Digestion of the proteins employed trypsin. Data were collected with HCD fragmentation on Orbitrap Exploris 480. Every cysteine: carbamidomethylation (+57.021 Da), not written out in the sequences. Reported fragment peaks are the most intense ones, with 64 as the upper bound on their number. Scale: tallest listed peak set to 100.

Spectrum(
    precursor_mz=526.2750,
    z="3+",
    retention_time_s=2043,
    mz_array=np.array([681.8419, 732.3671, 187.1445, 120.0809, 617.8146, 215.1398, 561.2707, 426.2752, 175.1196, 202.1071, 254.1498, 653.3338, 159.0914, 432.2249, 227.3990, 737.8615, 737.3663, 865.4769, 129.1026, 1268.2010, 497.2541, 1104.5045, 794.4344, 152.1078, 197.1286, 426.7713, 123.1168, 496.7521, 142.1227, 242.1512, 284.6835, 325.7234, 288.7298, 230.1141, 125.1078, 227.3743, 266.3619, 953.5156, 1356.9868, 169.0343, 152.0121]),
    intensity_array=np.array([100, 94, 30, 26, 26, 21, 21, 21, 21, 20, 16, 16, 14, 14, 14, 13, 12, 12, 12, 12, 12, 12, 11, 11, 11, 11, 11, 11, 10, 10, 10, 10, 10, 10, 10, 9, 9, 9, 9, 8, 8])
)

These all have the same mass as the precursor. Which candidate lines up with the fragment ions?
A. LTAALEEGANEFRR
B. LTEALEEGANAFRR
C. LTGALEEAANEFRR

Answer: C
The number of matched b and y ions is 4 for A, 4 for B and 9 for C.

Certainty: confident, 99%
Peak assignments: 175.1196: y1, 432.2249: y7 2+, 496.7521: y8 2+, 561.2707: y9 2+, 617.8146: y10 2+, 653.3338: y11 2+, 681.8419: y12 2+, 732.3671: y13 2+, 215.1398: b2, 1104.5045: y9-NH3, 197.1286: b2-H2O, 254.1498: b3-H2O, 187.1445: a2, 230.1141: internal TGA, 242.1512: internal GAL, 120.0809: imm(F), 497.2541: y8 2+ isotope